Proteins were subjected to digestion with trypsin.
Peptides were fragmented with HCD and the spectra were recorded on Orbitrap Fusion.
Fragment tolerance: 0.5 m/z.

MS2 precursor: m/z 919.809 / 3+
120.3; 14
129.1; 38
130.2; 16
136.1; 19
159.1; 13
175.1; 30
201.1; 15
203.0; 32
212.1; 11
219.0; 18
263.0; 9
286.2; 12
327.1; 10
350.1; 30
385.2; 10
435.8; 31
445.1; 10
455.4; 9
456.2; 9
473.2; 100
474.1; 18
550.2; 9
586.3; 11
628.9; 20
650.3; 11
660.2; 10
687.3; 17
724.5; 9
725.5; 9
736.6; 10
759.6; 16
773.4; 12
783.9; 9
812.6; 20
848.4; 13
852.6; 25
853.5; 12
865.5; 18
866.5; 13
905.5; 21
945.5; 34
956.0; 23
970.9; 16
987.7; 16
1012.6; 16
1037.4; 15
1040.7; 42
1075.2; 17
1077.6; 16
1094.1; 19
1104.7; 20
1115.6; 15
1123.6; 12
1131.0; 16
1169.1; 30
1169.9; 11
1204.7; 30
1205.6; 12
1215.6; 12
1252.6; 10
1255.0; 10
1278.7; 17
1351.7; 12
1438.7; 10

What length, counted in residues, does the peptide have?
25 amino acid residues.

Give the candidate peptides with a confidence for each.
MAFAEQGITELSKHVDSLITIPNDK (very high, 99%)

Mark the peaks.
129.1 y1-H2O | 175.1 a2 | 203.0 b2 | 350.1 b3 | 473.2 y4 | 474.1 y4 13C | 550.2 b5 | 586.3 y5 | 650.3 a6 | 660.2 b6-H2O | 687.3 y6 | 783.9 y14^2 | 848.4 b8 | 852.6 y23^3 | 905.5 y16^2 | 956.0 y17^2 | 1040.7 y19^2 | 1077.6 b20-H2O^2 | 1104.7 y20^2 | 1115.6 y10 | 1169.1 y21^2 | 1204.7 y22^2 | 1351.7 y12

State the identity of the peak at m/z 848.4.
The peak at m/z 848.4 belongs to b8, i.e. the first 8 residues (MAFAEQGI), charge 1+.